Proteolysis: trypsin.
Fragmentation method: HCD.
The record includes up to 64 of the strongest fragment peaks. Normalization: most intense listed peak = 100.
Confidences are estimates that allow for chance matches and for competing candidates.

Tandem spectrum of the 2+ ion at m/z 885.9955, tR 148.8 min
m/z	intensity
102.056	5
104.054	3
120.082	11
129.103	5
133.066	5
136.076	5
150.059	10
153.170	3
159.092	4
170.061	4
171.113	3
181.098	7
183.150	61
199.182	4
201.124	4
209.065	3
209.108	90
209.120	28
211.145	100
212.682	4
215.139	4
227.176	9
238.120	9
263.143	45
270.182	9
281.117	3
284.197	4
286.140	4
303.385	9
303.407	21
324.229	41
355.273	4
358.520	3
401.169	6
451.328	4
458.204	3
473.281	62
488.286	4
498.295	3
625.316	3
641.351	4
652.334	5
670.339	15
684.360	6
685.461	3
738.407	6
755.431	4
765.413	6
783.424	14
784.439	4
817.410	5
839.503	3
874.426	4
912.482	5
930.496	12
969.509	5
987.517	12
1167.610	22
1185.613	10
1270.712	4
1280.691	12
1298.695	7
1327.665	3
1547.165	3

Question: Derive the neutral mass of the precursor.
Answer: Neutral mass: 1769.976 Da; formula: (m/z − 1.00728) × 2.

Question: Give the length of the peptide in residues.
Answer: The peptide has 17 residues.

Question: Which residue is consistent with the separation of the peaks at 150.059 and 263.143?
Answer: The separation is 113.084, consistent with leucine or isoleucine (L/I) at residue mass 113.084.

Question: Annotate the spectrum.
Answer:
mz,ion
150.059,y1
263.143,y2
473.281,y4
270.182,b3
498.295,b5
670.339,b7
783.424,b8
930.496,b9
987.517,b10
1185.613,b12
1298.695,b13
652.334,b7-H2O
765.413,b8-H2O
912.482,b9-H2O
969.509,b10-H2O
1167.610,b12-H2O
1280.691,b13-H2O
129.103,a2
755.431,a8
1270.712,a13
284.197,int. GLL
286.140,int. LDG
324.229,int. IPL
401.169,int. LDGD
104.054,immonium M
120.082,immonium F

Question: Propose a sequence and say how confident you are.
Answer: VGLLDGDIFGPTIPLLM (prob. 0.99)